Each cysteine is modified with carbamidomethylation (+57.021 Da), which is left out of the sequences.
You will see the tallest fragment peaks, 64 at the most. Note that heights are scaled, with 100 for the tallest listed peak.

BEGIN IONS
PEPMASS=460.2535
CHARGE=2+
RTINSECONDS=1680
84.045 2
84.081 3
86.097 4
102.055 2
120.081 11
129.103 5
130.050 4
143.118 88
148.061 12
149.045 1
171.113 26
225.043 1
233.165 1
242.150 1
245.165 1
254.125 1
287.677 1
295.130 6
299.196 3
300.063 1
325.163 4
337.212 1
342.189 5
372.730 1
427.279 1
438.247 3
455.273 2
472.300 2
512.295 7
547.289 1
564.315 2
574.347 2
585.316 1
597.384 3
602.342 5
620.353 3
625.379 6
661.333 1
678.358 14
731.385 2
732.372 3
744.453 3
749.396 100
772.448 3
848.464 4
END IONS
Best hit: AVANRLFE, 99%
Mods: none
Elemental formula: C41H66N12O12
Calculated monoisotopic mass: 918.4923 Da
Error: +0.1 ppm
Cleavages seen: 7 of 7
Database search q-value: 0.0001
Precursor neutral mass: 918.492 Da
Assignments: 749.396 (y6); 143.118 (a2); 171.113 (b2); 678.358 (y5); 148.061 (y1); 120.081 (F immonium); 512.295 (b5); 295.130 (y2); 625.379 (b6); 342.189 (int. ANR); 848.464 (y7); 86.097 (L/I immonium); 130.050 (y1-H2O); 744.453 (a7); 732.372 (y6-NH3); 772.448 (b7); 597.384 (a6); 84.045 (E-H2O immonium); 564.315 (y4); 102.055 (E immonium); 455.273 (int. ANRL); 731.385 (y6-H2O); 242.150 (b3); 661.333 (y5-NH3); 547.289 (y4-NH3)

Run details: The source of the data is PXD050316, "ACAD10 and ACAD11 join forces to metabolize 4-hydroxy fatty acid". Sample organism: Homo sapiens. The sample: material: cell lysate affinity pull-down; extract: anti-HA pull-down. The digestion used Glu-C. Tandem mass spectra were obtained on Orbitrap Fusion Lumos by means of HCD fragmentation.